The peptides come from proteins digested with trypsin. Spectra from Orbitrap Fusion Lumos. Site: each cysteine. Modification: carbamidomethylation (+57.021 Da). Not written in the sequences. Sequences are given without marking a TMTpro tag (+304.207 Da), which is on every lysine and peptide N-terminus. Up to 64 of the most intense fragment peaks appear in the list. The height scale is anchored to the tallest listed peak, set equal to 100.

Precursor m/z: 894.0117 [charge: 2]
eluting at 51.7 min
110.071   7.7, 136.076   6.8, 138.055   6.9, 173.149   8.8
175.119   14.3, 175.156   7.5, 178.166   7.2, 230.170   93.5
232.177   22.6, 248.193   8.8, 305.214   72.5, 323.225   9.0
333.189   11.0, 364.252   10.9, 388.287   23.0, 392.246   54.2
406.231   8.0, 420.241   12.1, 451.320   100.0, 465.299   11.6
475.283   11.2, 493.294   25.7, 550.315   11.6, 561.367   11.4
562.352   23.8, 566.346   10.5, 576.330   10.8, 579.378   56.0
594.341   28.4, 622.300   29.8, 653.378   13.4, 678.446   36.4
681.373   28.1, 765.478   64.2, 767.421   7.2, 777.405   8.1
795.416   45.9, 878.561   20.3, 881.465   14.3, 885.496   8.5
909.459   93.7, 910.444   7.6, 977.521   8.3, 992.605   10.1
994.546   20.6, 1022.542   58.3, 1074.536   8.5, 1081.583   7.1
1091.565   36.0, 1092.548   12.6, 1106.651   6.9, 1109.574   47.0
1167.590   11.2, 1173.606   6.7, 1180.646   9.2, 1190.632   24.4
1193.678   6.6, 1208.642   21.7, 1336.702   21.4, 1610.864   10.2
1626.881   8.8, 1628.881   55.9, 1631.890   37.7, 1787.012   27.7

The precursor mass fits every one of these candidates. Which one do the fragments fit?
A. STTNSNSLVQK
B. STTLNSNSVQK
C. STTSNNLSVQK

C, namely STTSNNLSVQK.

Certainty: near certain
Ions assigned: 451.320 -> y1; 579.378 -> y2; 678.446 -> y3; 765.478 -> y4; 878.561 -> y5; 992.605 -> y6; 1106.651 -> y7; 1193.678 -> y8; 392.246 -> b1; 493.294 -> b2; 594.341 -> b3; 681.373 -> b4; 795.416 -> b5; 909.459 -> b6; 1022.542 -> b7; 1109.574 -> b8; 1208.642 -> b9; 1336.702 -> b10; 561.367 -> y2-H2O; 562.352 -> y2-NH3; 475.283 -> b2-H2O; 576.330 -> b3-H2O; 777.405 -> b5-H2O; 1091.565 -> b8-H2O; 1092.548 -> b8-NH3; 1190.632 -> b9-H2O; 364.252 -> a1; 465.299 -> a2; 566.346 -> a3; 653.378 -> a4; 767.421 -> a5; 881.465 -> a6; 994.546 -> a7; 1081.583 -> a8; 1180.646 -> a9; 885.496 -> prec-NH3²⁺; 1787.012 -> prec; 305.214 -> whole tag